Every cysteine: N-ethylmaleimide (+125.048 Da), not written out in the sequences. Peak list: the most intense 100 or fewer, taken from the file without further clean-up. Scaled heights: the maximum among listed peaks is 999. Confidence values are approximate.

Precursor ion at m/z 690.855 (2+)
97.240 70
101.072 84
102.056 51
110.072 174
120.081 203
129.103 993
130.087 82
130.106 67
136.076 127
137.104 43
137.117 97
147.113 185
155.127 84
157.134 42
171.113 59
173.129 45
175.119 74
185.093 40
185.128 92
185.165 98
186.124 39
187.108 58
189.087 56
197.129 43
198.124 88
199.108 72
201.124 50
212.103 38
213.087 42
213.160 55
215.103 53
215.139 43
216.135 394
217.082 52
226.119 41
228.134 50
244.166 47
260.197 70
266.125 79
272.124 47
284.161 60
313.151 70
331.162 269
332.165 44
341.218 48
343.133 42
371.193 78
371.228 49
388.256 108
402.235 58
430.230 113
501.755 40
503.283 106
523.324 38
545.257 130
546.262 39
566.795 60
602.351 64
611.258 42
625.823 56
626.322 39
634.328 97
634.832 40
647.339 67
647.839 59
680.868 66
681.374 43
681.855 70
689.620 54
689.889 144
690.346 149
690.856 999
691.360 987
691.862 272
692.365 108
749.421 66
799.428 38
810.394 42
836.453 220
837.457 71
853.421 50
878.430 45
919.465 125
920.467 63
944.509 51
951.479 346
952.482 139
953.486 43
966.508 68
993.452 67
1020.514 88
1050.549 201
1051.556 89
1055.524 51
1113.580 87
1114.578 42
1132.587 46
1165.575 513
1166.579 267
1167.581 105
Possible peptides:
* SKDVDSFVDQLK, 99%
Formula: C60H97N15O22; Share of listed intensity explained: 69%; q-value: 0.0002; Precursor neutral mass: 1379.695 Da
Peaks accounted for:
690.856: prec^2
129.103: y1-H2O
691.360: prec^2 isotope
1165.575: y10
216.135: b2
951.479: y8
691.862: prec^2 2nd isotope
331.162: b3
1166.579: y10 isotope
836.453: y7
120.081: imm(F)
1050.549: y9
147.113: y1
952.482: y8 isotope
545.257: b5
430.230: b4
388.256: y3
692.365: prec^2 3rd isotope
503.283: y4
1167.581: y10 2nd isotope
1051.556: y9 isotope
198.124: b2-H2O
101.072: imm(Q)
130.087: y1-NH3
199.108: b2-NH3
837.457: y7 isotope
260.197: y2
681.855: prec-H2O^2
313.151: b3-H2O
647.339: y11^2
130.106: y1-H2O isotope
993.452: b9
749.421: y6
602.351: y5
647.839: y11^2 isotope
402.235: a4
187.108: int DV-CO
215.103: int DV
371.228: y3-NH3
878.430: b8
332.165: b3 isotope
953.486: y8 2nd isotope
546.262: b5 isotope

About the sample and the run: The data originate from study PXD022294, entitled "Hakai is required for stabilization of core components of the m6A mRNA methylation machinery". organism=Drosophila melanogaster. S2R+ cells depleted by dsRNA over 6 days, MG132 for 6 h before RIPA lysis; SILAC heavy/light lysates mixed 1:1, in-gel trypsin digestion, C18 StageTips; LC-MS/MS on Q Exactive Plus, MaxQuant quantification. Protease: trypsin. The instrument in this experiment was Q Exactive Plus; ions were fragmented by HCD.